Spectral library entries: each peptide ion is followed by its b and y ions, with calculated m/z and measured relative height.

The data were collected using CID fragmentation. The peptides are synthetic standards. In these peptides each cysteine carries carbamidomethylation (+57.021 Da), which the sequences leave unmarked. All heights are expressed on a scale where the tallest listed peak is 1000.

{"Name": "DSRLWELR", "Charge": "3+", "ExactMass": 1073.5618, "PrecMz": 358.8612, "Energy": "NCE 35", "MZ": [175.119, 180.087, 203.066, 209.126, 236.629, 288.203, 302.166, 329.669, 359.167, 394.190, 417.246, 436.759, 450.732, 472.251, 480.275, 603.325, 658.331], "RelativeIntensity": [220, 10, 80, 30, 20, 590, 160, 720, 20, 290, 1000, 390, 20, 220, 120, 100, 70], "label": ["y1+", "b3++", "b2+", "y3++", "b4++", "y2+", "y4++", "b5++", "b3+", "b6++", "y3+", "y6++", "b7++", "b4+", "y7++", "y4+", "b5+"]}

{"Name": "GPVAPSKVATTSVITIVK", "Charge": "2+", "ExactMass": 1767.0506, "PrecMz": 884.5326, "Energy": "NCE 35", "MZ": [254.150, 325.187, 359.265, 404.240, 422.240, 454.764, 460.313, 481.300, 505.287, 509.272, 516.819, 548.803, 566.353, 573.397, 598.338, 630.400, 637.367, 654.880, 672.465, 673.916, 705.404, 722.443, 736.435, 757.961, 759.497, 761.946, 807.472, 811.480, 856.022, 860.545, 908.520, 961.593, 1009.568, 1032.630, 1096.600, 1131.698, 1195.668, 1259.793, 1308.752, 1346.825, 1409.800, 1443.878, 1514.915, 1522.884, 1613.984, 1621.952], "RelativeIntensity": [30, 130, 70, 10, 60, 30, 160, 20, 20, 50, 10, 20, 50, 110, 80, 150, 180, 50, 70, 80, 120, 1000, 310, 760, 240, 60, 200, 80, 110, 150, 80, 340, 90, 730, 60, 630, 120, 80, 190, 70, 70, 770, 80, 120, 20, 50], "label": ["b3+", "b4+", "y3+", "b9++", "b5+", "b10++", "y4+", "y9++", "b11++", "b6+", "y10++", "b12++", "y11++", "y5+", "b13++", "y12++", "b7+", "b14++", "y6+", "y13++", "b15++", "y14++", "b8+", "y15++", "y7+", "b16++", "b9+", "b17++", "y17++", "y8+", "b10+", "y9+", "b11+", "y10+", "b12+", "y11+", "b13+", "y12+", "b14+", "y13+", "b15+", "y14+", "y15+", "b16+", "y16+", "b17+"]}

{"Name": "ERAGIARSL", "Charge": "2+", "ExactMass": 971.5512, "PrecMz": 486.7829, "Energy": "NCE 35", "MZ": [219.134, 286.151, 357.188, 375.235, 377.720, 414.210, 421.236, 422.262, 446.272, 527.294, 559.356, 598.331, 616.378, 687.415], "RelativeIntensity": [30, 60, 30, 20, 170, 50, 120, 1000, 100, 30, 20, 50, 80, 190], "label": ["y2+", "b2+", "b3+", "y3+", "b7++", "b4+", "b8++", "y8++", "y4+", "b5+", "y5+", "b6+", "y6+", "y7+"]}

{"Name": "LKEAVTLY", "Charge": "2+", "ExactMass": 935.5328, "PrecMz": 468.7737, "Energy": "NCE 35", "MZ": [182.081, 242.186, 295.165, 321.695, 371.229, 378.237, 396.213, 412.232, 442.266, 495.281, 541.334, 566.318, 642.382, 695.361, 755.466, 823.456], "RelativeIntensity": [570, 150, 290, 20, 40, 330, 510, 20, 250, 220, 890, 20, 310, 120, 1000, 40], "label": ["y1+", "b2+", "y2+", "b6++", "b3+", "b7++", "y3+", "y7++", "b4+", "y4+", "b5+", "y5+", "b6+", "y6+", "b7+", "y7+"]}

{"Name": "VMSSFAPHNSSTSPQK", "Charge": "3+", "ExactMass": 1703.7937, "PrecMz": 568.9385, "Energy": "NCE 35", "MZ": [231.116, 318.148, 486.224, 493.239, 529.740, 541.765, 552.249, 560.304, 577.283, 650.818, 694.334, 720.339, 737.850, 803.370, 848.411], "RelativeIntensity": [90, 10, 150, 40, 40, 90, 20, 40, 30, 100, 100, 40, 1000, 100, 20], "label": ["b2+", "b3+", "b9++", "y9++", "b10++", "y10++", "b5+", "y5+", "y11++", "y12++", "y13++", "b7+", "y14++", "y15++", "y8+"]}

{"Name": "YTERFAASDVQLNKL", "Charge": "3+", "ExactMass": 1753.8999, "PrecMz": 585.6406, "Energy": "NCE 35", "MZ": [260.197, 265.118, 308.195, 357.729, 374.240, 384.687, 415.243, 420.206, 458.759, 463.722, 487.324, 494.277, 521.235, 529.796, 550.262, 570.770, 615.382, 634.799, 681.380, 691.341, 697.330, 714.451, 745.902, 748.362, 768.367, 796.426, 812.410, 829.478, 839.405, 916.510, 926.437, 987.547, 1041.464, 1140.532], "RelativeIntensity": [40, 20, 20, 40, 80, 40, 10, 60, 30, 40, 140, 30, 170, 40, 30, 300, 160, 250, 20, 210, 30, 60, 90, 420, 60, 30, 1000, 60, 80, 30, 30, 20, 60, 20], "label": ["y2+", "b2+", "y5++", "y6++", "y3+", "b6++", "y7++", "b7++", "y8++", "b8++", "y4+", "y9++", "b9++", "y10++", "b4+", "b10++", "y5+", "b11++", "y12++", "b12++", "b5+", "y6+", "y13++", "b13++", "b6+", "y14++", "b14++", "y7+", "b7+", "y8+", "b8+", "y9+", "b9+", "b10+"]}

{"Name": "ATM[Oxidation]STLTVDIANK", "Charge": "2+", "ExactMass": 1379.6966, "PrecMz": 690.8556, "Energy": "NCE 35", "MZ": [261.156, 320.127, 332.193, 407.159, 445.277, 487.779, 508.207, 531.295, 560.304, 604.813, 621.291, 655.337, 659.372, 722.339, 760.420, 821.407, 873.504, 936.434, 974.552, 1049.518, 1061.584, 1120.555, 1208.619, 1234.598], "RelativeIntensity": [86, 65, 183, 54, 194, 32, 140, 32, 667, 591, 247, 108, 462, 75, 1000, 161, 807, 151, 204, 151, 441, 97, 65, 86], "label": ["y2+", "b3+", "y3+", "b4+", "y4+", "y9++", "b5+", "y10++", "y5+", "y11++", "b6+", "y12++", "y6+", "b7+", "y7+", "b8+", "y8+", "b9+", "y9+", "b10+", "y10+", "b11+", "y11+", "b12+"]}

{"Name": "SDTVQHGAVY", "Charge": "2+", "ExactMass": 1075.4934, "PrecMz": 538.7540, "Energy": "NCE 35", "MZ": [182.081, 203.066, 281.150, 304.114, 398.683, 403.182, 409.208, 437.725, 448.217, 495.238, 531.241, 546.267, 668.300, 674.326, 725.321, 773.394, 796.358, 874.442, 895.427], "RelativeIntensity": [390, 20, 330, 20, 60, 30, 20, 50, 390, 20, 20, 30, 40, 60, 10, 30, 600, 50, 1000], "label": ["y1+", "b2+", "y2+", "b3+", "b8++", "b4+", "y4+", "y8++", "b9++", "y9++", "b5+", "y5+", "b6+", "y6+", "b7+", "y7+", "b8+", "y8+", "b9+"]}

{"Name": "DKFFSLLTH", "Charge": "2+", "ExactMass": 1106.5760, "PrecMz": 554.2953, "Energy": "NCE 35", "MZ": [244.129, 257.124, 313.153, 370.208, 391.198, 426.237, 432.734, 476.761, 483.293, 496.782, 538.266, 570.325, 625.298, 717.393, 738.382, 851.466, 864.461, 952.514, 992.556], "RelativeIntensity": [220, 110, 10, 130, 260, 30, 40, 150, 220, 780, 310, 290, 30, 590, 110, 170, 1000, 240, 50], "label": ["b2+", "y2+", "b5++", "y3+", "b3+", "b7++", "y7++", "b8++", "y4+", "y8++", "b4+", "y5+", "b5+", "y6+", "b6+", "b7+", "y7+", "b8+", "y8+"]}